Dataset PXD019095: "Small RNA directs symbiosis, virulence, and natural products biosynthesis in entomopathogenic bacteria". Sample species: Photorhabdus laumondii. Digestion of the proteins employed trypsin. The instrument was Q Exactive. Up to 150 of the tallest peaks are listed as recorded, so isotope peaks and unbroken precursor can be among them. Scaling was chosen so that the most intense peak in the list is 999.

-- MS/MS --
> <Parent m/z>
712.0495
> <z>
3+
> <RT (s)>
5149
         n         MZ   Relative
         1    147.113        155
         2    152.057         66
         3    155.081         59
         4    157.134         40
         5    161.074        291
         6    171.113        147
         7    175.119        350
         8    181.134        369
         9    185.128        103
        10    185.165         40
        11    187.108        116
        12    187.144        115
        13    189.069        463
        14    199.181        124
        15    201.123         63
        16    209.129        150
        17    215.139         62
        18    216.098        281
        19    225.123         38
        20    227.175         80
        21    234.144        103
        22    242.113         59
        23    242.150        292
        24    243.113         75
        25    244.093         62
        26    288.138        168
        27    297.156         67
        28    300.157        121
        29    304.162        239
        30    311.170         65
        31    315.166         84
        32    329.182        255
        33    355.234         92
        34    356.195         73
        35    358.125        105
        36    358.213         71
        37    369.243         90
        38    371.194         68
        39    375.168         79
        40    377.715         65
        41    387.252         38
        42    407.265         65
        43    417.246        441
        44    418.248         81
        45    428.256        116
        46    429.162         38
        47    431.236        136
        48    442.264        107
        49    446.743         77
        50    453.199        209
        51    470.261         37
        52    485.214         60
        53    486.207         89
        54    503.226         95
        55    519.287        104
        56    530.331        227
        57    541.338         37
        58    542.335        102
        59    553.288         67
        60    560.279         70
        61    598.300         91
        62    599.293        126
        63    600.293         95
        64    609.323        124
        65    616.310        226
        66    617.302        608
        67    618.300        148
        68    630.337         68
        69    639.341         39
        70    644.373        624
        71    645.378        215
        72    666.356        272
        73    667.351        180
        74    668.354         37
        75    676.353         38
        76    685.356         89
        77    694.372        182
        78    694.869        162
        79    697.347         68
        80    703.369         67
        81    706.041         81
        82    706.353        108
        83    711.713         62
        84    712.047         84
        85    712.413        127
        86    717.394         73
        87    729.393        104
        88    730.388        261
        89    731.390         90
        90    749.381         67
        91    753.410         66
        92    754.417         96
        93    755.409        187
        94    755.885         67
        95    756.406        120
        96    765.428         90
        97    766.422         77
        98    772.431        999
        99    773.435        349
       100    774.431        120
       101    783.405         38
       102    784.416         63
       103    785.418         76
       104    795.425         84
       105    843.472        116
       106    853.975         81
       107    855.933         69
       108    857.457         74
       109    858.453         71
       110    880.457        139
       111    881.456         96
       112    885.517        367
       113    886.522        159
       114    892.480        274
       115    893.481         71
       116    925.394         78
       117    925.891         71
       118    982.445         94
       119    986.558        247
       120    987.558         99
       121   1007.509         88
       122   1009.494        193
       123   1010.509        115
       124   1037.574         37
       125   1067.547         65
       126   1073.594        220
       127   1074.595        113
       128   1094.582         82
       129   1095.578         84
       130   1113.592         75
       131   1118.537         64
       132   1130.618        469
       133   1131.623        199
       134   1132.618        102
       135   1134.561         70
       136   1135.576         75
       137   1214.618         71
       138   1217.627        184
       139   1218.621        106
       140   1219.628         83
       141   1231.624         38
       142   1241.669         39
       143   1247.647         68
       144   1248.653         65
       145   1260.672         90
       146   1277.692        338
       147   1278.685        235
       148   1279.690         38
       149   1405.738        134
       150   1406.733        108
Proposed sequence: GMVSQLIQFGSTLQNIIER
Probability: 99%
Molecular formula: C93H156N26O29S
Theoretical neutral mass: 2133.1252 Da
Error: +0.7 ppm
Share of listed intensity explained: 60%
Cleavages seen: 17 of 18
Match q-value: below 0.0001
Protein: Insecticidal toxin complex protein TcdA1 (tcdA1, Q7N7Y9)
Residues: 2037-2055
Organism: Photorhabdus laumondii
Annotated peaks: 772.431 (y(6)) | 644.373 (y(5)) | 1130.618 (y(10)) | 189.069 (b(2)) | 417.246 (y(3)) | 885.517 (y(7)) | 175.119 (y(1)) | 773.435 (y(6) 13C) | 1277.692 (y(11)) | 242.150 (QL internal) | 161.074 (a(2)) | 216.098 (SQ internal) | 329.182 (SQL internal) | 986.558 (y(8)) | 304.162 (y(2)) | 1278.685 (y(11) 13C) | 530.331 (y(4)) | 616.310 (b(6)) | 1073.594 (y(9)) | 645.378 (y(5) 13C) | 1131.623 (y(10) 13C) | 755.409 (y(6)-NH3) | 694.372 (y(12)-H2O 2+) | 288.138 (b(3)) | 694.869 (y(12)-H2O 2+ 13C) | 886.522 (y(7) 13C) | 209.129 (y(3) 2+) | 1405.738 (y(12)) | 599.293 (b(6)-NH3) | 199.181 (LI-CO internal) | 756.406 (y(6)-NH3 13C) | 774.431 (y(6) 13C2) | 187.108 (VS internal) | 428.256 (VSQL internal) | 187.144 (TL-CO internal) | 1074.595 (y(9) 13C) | 1406.733 (y(12) 13C) | 442.264 (SQLI internal) | 729.393 (b(7)) | 1132.618 (y(10) 13C2) | 987.558 (y(8) 13C) | 754.417 (y(6)-H2O) | 503.226 (b(5)) | 600.293 (b(6)-NH3 13C) | 355.234 (QLI internal) | 598.300 (b(6)-H2O) | 1260.672 (y(11)-NH3) | 486.207 (b(5)-NH3) | 315.166 (VSQ internal) | 712.047 (p 3+) | 418.248 (y(3) 13C) | 706.041 (p-H2O 3+) | 227.175 (LI internal) | 375.168 (b(4)) | 243.113 (QN internal) | 1113.592 (y(10)-NH3) | 857.457 (b(8)) | 356.195 (LQN internal) | 858.453 (b(8) 13C) | 630.337 (y(11)-H2O 2+) | 703.369 (y(12) 2+) | 297.156 (VSQ-H2O internal) | 377.715 (y(6)-H2O 2+) | 311.170 (SQL-H2O internal) | 215.139 (TL internal) | 485.214 (b(5)-H2O) | 639.341 (y(11) 2+) | 1279.690 (y(11) 13C2) | 1231.624 (b(12)-H2O) | 470.261 (NIIE internal)